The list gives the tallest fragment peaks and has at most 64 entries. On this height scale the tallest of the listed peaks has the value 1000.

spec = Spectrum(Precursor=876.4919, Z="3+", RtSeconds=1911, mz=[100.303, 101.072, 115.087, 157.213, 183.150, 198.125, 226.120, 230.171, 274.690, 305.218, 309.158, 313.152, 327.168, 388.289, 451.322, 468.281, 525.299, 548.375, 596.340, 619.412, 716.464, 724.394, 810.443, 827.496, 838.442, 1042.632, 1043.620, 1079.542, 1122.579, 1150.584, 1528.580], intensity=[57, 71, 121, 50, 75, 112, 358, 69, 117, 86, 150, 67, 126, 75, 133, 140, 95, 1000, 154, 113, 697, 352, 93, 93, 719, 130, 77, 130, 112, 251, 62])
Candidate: [TMTpro]-YGAQNPSGAPLPQPTQPAPK[TMTpro], probability 0.99
Calculated monoisotopic mass: 2626.4364 Da; Error: +6.6 ppm; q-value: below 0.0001; Protein match: Ubiquitin-conjugating enzyme E2 J1 (Ube2j1, Q9JJZ4); Position in protein: 227-246; Taxon: Mus musculus; Residues the ladder does not order: P6-G8, P10-Q13, P14-Q16
Annotation: 548.375 y2, 838.442 b5, 716.464 y4, 226.120 int. PQ, 724.394 b4, 1150.584 b9, 596.340 b3, 309.158 int. QPT-H2O, 468.281 b1, 451.322 y1, 1079.542 b8, 1042.632 y7, 327.168 int. QPT, 274.690 y2(2+), 619.412 y3, 198.125 int. PQ-CO, 525.299 b2, 827.496 y5-NH3, 810.443 a5, 305.218 intact tag, 101.072 imm Q, 313.152 int. PSGA

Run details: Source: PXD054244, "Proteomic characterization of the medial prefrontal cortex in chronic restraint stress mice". The material is from Mus musculus. Conditions of this sample: material: medial prefrontal cortex. Digestion was done with trypsin. The mass spectrometer used for acquisition was Orbitrap Fusion Lumos.